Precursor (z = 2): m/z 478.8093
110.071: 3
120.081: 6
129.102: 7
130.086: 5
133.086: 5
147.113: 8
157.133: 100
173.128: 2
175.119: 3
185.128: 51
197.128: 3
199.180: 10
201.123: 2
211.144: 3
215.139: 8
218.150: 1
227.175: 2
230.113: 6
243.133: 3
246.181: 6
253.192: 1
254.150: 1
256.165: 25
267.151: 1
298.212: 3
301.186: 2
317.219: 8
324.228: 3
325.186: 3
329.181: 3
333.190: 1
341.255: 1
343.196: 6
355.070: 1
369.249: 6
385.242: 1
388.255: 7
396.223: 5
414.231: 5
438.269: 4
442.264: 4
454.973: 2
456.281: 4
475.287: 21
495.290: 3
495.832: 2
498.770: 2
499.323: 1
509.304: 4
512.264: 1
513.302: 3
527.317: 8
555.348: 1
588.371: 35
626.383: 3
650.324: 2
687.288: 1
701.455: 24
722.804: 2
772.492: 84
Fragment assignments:
y1-H2O 129.102
y1-NH3 130.086
y1 147.113
a2 157.133
internal LS-CO 173.128
b2 185.128
internal LL-CO 199.180
internal LS 201.123
internal LL 227.175
internal SAA 230.113
y2 246.181
b3 256.165
internal IAL 298.212
y3 317.219
internal SAAV 329.181
a4 341.255
internal LSAA 343.196
b4 369.249
internal ALLS 385.242
y4 388.255
y5 475.287
y6 588.371
y7 701.455
y8 772.492
What it could be:
1. AIALLSAAVK, 99%
Modified residues: none | Elemental formula: C44H81N11O12 | Calculated mass: 955.6066 Da | Precursor mass error: -2.7 ppm | Matched intensity: 80% | Cleavages seen: 8 of 9 | Protein: RCC1 and BTB domain-containing protein 2 (RCBTB2, O95199) | Taxon: Homo sapiens | Precursor neutral mass: 955.604 Da | Residues the ladder does not order: A1-I2

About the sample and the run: The sample is from Homo sapiens. Peptides were fragmented with HCD.